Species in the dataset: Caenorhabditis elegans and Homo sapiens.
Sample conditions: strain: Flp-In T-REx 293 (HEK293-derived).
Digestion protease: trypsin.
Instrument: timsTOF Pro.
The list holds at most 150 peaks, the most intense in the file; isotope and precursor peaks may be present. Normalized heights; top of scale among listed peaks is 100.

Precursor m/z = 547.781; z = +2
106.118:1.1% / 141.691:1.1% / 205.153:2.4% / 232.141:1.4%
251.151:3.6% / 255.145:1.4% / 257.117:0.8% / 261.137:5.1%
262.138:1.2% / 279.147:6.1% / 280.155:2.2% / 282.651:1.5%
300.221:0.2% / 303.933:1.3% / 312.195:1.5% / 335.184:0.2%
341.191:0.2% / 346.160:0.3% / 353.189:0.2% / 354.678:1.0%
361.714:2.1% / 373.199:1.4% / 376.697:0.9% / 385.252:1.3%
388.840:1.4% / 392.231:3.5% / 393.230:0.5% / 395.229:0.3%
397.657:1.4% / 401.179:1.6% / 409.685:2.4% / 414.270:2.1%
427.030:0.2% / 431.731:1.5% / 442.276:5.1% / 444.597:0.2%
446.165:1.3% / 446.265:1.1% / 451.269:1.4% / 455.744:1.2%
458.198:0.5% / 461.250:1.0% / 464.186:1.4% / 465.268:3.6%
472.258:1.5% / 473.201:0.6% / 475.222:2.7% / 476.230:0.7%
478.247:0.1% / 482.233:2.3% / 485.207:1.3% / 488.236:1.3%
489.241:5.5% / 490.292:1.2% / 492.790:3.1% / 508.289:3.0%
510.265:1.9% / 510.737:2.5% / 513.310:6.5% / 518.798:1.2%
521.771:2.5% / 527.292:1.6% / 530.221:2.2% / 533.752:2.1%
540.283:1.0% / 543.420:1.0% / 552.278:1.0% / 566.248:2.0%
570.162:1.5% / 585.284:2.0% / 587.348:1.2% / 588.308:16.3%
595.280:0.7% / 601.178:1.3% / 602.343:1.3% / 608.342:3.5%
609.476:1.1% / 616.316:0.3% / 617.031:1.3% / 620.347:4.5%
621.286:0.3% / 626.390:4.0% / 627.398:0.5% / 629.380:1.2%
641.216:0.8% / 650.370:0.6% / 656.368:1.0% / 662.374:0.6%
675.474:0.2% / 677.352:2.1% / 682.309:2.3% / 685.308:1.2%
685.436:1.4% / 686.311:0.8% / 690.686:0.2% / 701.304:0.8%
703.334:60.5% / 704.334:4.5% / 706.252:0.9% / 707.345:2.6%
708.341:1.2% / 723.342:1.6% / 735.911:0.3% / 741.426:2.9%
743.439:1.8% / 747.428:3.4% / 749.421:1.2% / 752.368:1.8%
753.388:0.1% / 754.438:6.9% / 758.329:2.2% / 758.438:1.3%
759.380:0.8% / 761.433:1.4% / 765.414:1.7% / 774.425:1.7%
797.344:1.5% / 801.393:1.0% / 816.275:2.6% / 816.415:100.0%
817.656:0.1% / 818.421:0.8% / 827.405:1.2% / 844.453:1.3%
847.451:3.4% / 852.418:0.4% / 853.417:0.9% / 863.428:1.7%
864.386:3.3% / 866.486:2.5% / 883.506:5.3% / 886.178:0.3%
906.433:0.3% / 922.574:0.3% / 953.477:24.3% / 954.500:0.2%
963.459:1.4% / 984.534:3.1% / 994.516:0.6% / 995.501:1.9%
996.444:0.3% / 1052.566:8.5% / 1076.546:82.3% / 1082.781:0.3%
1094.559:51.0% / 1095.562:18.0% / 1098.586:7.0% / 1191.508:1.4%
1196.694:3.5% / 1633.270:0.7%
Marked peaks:
232.141: y2 +GR
475.222: y5 +GAD
588.308: y6 +I
703.334: y7 +D
816.415: y8 +I
953.477: y9 +H
279.147: b2 +[Acetyl]-VH
392.231: b3 +I
620.347: b5 +DI
677.352: b6 +G
863.428: b8 +AD
401.179: y4-NH3
458.198: y5-NH3
261.137: b2-H2O
489.241: b4-H2O
251.151: a2
1094.559: p
262.138: b2-H2O isotope
476.230: y5 isotope
704.334: y7 isotope
1095.562: p isotope
Proposed peptide: [Acetyl]-VHIDIGADGR (probable, 85%)
Chemical formula: C46H75N15O16
Monoisotopic mass: 1093.5516 Da
Intensity explained: 52%
Cleavages seen: 7 of 9
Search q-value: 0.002
Protein match: Heterogeneous nuclear ribonucleoprotein H3 (HNRNPH3, P31942)
Organism: Homo sapiens
Measured neutral mass: 1093.547 Da